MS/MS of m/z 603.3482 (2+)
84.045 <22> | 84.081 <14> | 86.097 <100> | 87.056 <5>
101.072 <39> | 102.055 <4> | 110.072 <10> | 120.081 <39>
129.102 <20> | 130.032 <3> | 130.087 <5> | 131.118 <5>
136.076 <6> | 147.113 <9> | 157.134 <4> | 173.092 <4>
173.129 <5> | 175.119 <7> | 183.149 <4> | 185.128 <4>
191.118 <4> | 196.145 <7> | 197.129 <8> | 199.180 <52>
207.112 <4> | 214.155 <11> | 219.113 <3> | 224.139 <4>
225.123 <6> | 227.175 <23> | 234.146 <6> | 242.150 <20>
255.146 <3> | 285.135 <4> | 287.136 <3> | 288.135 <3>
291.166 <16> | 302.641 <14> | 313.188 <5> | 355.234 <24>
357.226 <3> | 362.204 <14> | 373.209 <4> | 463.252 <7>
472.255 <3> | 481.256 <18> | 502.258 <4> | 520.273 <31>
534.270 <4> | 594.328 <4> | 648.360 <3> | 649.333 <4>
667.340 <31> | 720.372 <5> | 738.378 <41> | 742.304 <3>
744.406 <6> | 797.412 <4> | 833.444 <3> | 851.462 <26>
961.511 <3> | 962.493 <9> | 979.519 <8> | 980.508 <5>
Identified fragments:
147.113: y1 +K
234.146: y2 +S
291.166: y3 +G
362.204: y4 +A
463.252: y5 +T
520.273: y6 +G
667.340: y7 +F
738.378: y8 +A
851.462: y9 +L
979.519: y10 +Q
227.175: b2 +IL
355.234: b3 +Q
129.102: y1-H2O
130.087: y1-NH3
502.258: y6-H2O
649.333: y7-H2O
720.372: y8-H2O
833.444: y9-H2O
961.511: y10-H2O
962.493: y10-NH3
481.256: y10-H2O^2
199.180: a2
157.134: int. LA-CO
173.092: int. TA
185.128: int. LA
191.118: int. AF-CO
214.155: int. LQ-CO
219.113: int. AF
242.150: int. LQ
287.136: int. GTAG
313.188: int. QLA
84.045: imm. Q-NH3
84.081: imm. K-NH3
86.097: imm. L/I
101.072: imm. Q
120.081: imm. F
Sequence: ILQLAFGTAGSK, almost certain
Chemical formula: C55H92N14O16; Calculated mass: 1204.6816 Da; Precursor error: +0.2 ppm; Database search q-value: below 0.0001; Source protein: Aldo keto reductase (EmuJ_000155500, A0A087VZE3); Protein positions: 36-47

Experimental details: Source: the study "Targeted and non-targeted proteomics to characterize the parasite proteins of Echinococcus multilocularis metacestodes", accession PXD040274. The sample derives from Echinococcus multilocularis. Sample details: material: metacestode vesicle tissue; method: nanoLC C18, Q Exactive, data-dependent label-free. Enzyme: trypsin. Dissociation method: HCD.